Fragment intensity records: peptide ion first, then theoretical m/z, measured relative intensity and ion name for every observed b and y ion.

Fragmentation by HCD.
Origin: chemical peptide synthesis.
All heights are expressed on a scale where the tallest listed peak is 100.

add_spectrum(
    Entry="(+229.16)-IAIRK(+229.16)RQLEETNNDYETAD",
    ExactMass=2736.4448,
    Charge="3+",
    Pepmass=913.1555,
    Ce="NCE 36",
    peaks=[
    (134.04, 21, "y1"),
    (205.08, 33, "y2"),
    (306.13, 10, "y3"),
    (343.25, 13, "b1"),
    (414.29, 8, "b2"),
    (527.38, 5, "b3"),
    (598.92, 8, "b6++"),
    (662.95, 3, "b7++"),
    (784.01, 15, "b9++"),
    (848.54, 15, "b10++"),
    (956.08, 10, "b12++"),
    (1013.10, 15, "b13++"),
    (1070.62, 100, "b14++"),
    (1152.15, 10, "b15++"),
    (1216.67, 21, "b16++")
]
)

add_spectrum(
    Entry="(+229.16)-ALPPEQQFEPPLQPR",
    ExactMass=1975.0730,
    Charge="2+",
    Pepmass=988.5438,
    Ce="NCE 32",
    peaks=[
    (175.12, 2, "y1"),
    (272.17, 9, "y2"),
    (301.21, 56, "b1"),
    (400.23, 2, "y3"),
    (414.29, 100, "b2"),
    (511.34, 5, "b3"),
    (610.37, 2, "y5"),
    (707.42, 59, "y6"),
    (733.38, 2, "y12++"),
    (737.44, 4, "b5"),
    (781.90, 63, "y13++"),
    (836.46, 4, "y7"),
    (838.44, 2, "y14++"),
    (865.50, 3, "b6"),
    (983.53, 5, "y8"),
    (993.56, 3, "b7"),
    (1111.59, 4, "y9"),
    (1140.63, 3, "b8"),
    (1239.65, 6, "y10"),
    (1269.67, 21, "b9"),
    (1368.69, 3, "y11"),
    (1465.74, 12, "y12"),
    (1562.80, 58, "y13"),
    (1675.88, 5, "y14"),
    (1704.92, 1, "b13")
]
)

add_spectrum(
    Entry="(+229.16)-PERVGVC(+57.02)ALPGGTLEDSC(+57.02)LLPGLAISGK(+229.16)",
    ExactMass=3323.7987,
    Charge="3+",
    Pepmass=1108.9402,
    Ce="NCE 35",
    peaks=[
    (376.28, 12, "y1"),
    (433.30, 14, "y2"),
    (456.27, 2, "b2"),
    (486.31, 8, "y8++"),
    (514.28, 2, "b7++"),
    (520.33, 35, "y3"),
    (542.85, 1, "y9++"),
    (549.80, 5, "b8++"),
    (606.34, 9, "b9++"),
    (612.37, 2, "b3"),
    (633.41, 19, "y4"),
    (654.87, 2, "b10++"),
    (683.38, 2, "b11++"),
    (704.45, 22, "y5"),
    (711.44, 1, "b4"),
    (711.89, 3, "b12++"),
    (762.41, 10, "b13++"),
    (817.53, 6, "y6"),
    (818.96, 7, "b14++"),
    (867.52, 3, "b6"),
    (874.56, 11, "y7"),
    (883.48, 13, "b15++"),
    (940.99, 33, "b16++"),
    (971.61, 100, "y8"),
    (984.51, 12, "b17++"),
    (1027.56, 3, "b7"),
    (1057.57, 2, "y19++"),
    (1064.52, 35, "b18++"),
    (1084.69, 11, "y9"),
    (1098.59, 7, "b8"),
    (1121.06, 23, "b19++"),
    (1177.61, 12, "b20++"),
    (1197.78, 3, "y10"),
    (1211.68, 31, "b9"),
    (1254.64, 2, "b22++"),
    (1311.19, 2, "b23++"),
    (1357.81, 2, "y11"),
    (1365.75, 2, "b11"),
    (1422.77, 2, "b12"),
    (1444.84, 3, "y12"),
    (1523.82, 2, "b13"),
    (1880.97, 1, "b16")
]
)

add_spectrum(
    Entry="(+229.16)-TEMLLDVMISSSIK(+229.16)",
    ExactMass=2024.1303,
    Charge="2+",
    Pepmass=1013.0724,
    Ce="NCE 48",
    peaks=[
    (331.22, 30, "b1"),
    (376.28, 36, "y1"),
    (460.26, 100, "b2"),
    (489.36, 8, "y2"),
    (576.39, 5, "y3"),
    (591.30, 51, "b3"),
    (663.42, 4, "y4"),
    (704.39, 27, "b4"),
    (750.46, 5, "y5"),
    (817.47, 7, "b5"),
    (863.54, 1, "y6"),
    (932.50, 40, "b6"),
    (1031.56, 5, "b7")
]
)

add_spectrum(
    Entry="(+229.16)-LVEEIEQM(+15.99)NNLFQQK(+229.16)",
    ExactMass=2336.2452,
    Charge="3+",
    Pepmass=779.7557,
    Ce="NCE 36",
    peaks=[
    (343.25, 6, "b1"),
    (376.28, 16, "y1"),
    (442.32, 3, "b2"),
    (504.33, 13, "y2"),
    (571.37, 5, "b3"),
    (632.39, 11, "y3"),
    (634.34, 3, "y8++"),
    (700.41, 17, "b4"),
    (779.46, 100, "y4"),
    (813.49, 17, "b5"),
    (892.55, 6, "y5"),
    (942.53, 12, "b6"),
    (1006.59, 1, "y6"),
    (1070.59, 9, "b7"),
    (1120.63, 1, "y7"),
    (1217.63, 2, "b8")
]
)

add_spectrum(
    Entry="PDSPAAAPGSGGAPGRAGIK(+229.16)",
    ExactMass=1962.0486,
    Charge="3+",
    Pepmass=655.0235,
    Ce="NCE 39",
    peaks=[
    (213.09, 25, "b2"),
    (300.12, 17, "b3"),
    (376.28, 11, "y1"),
    (397.17, 1, "b4"),
    (464.30, 5, "y7++"),
    (468.21, 3, "b5"),
    (489.36, 2, "y2"),
    (546.38, 2, "y3"),
    (556.84, 2, "y10++"),
    (600.36, 6, "y11++"),
    (617.42, 3, "y4"),
    (628.87, 10, "y12++"),
    (677.39, 100, "y13++"),
    (712.91, 24, "y14++"),
    (748.43, 12, "y15++"),
    (783.95, 6, "y16++"),
    (832.48, 8, "y17++"),
    (875.99, 2, "y18++"),
    (927.59, 3, "y7")
]
)

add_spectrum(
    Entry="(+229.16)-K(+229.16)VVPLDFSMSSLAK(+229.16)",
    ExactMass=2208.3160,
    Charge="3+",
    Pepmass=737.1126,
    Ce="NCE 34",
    peaks=[
    (280.70, 1, "y3++"),
    (294.22, 4, "b1++"),
    (343.75, 18, "b2++"),
    (376.28, 33, "y1"),
    (393.29, 78, "b3++"),
    (441.81, 4, "b4++"),
    (447.31, 62, "y2"),
    (498.35, 17, "b5++"),
    (555.87, 100, "b6++"),
    (560.40, 25, "y3"),
    (587.43, 4, "b1"),
    (629.40, 39, "b7++"),
    (647.43, 35, "y4"),
    (672.92, 76, "b8++"),
    (686.50, 8, "b2"),
    (712.89, 4, "y11++"),
    (734.46, 51, "y5"),
    (738.44, 21, "b9++"),
    (781.95, 19, "b10++"),
    (785.56, 20, "b3"),
    (825.47, 6, "b11++"),
    (865.50, 15, "y6"),
    (882.01, 3, "b12++"),
    (917.53, 2, "b13++"),
    (952.53, 13, "y7"),
    (995.70, 2, "b5"),
    (1099.60, 10, "y8"),
    (1110.73, 5, "b6"),
    (1214.63, 4, "y9"),
    (1257.80, 2, "b7"),
    (1344.83, 2, "b8"),
    (1424.77, 6, "y11")
]
)